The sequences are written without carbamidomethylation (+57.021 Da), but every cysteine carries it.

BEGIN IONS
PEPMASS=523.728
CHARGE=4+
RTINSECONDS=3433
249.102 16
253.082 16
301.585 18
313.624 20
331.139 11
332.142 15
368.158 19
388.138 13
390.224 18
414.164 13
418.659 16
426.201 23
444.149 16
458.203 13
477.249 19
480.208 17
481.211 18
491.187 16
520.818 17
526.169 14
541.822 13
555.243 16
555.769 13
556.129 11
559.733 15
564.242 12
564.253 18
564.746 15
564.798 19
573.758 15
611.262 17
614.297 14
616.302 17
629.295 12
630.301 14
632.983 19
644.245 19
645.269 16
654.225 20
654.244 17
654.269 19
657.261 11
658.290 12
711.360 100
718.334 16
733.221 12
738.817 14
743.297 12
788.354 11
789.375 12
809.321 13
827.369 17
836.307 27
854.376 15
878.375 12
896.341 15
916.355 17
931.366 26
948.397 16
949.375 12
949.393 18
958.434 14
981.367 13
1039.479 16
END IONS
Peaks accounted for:
477.249 y4
614.297 y5
711.360 y6
958.434 y8
629.295 y10++
948.397 b8
611.262 b10++
854.376 y7-NH3
564.242 y9-NH3++
654.225 b6-H2O
368.158 int(HET)
564.746 y9-NH3++ isotope
949.393 b8 isotope
Putative peptide: CSGHETYLWSCPHSGWK, 90%
Mods: only the fixed ones; Chemical formula: C92H126N26O27S2; Explained intensity: 27%; Neutral mass: 2090.883 Da

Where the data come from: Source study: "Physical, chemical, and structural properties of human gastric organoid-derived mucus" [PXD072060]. Organisms in this study: Homo sapiens and Sus scrofa domesticus. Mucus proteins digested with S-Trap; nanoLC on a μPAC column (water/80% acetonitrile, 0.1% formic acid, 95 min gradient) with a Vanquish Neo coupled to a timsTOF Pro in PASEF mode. Digestion enzyme: trypsin. Instrument: Bruker Daltonics timsTOF series.